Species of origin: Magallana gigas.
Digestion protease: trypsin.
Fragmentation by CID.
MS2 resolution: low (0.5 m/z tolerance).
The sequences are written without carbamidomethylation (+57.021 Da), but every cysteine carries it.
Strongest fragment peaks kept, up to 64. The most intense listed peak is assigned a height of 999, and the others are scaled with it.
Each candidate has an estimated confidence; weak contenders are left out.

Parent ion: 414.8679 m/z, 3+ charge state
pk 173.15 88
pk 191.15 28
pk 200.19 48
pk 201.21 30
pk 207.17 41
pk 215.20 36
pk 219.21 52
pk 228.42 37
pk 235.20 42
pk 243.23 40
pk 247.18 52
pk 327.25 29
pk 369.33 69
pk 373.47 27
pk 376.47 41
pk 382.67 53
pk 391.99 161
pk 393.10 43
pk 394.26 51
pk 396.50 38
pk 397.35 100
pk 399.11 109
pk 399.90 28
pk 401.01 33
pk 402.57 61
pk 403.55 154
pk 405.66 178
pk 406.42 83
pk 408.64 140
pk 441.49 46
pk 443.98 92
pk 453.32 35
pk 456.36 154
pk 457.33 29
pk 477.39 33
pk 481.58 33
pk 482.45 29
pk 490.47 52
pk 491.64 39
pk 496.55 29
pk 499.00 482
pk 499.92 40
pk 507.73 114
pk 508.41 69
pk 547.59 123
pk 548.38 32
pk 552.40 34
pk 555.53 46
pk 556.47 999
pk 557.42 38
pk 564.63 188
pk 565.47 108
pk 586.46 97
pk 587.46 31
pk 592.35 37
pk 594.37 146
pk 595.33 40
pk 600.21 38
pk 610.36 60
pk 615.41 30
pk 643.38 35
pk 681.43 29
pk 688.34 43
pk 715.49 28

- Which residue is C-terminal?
  R, arginine.

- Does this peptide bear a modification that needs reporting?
  None.

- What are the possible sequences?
  #1 MDDVLNVSGHR, 0.99

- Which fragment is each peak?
  556.47 (y10++) | 499.00 (y9++) | 391.99 (y7++) | 456.36 (y4) | 369.33 (y3) | 247.18 (b2) | 688.34 (b6) | 457.33 (y4 isotope)

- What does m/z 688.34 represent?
  The ion b6 accounts for m/z 688.34: the first 6 residues (MDDVLN), charge 1+.

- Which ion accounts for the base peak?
  The ion y10++ accounts for m/z 556.47: the last 10 residues (DDVLNVSGHR), charge 2+.

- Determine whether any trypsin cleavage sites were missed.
  None.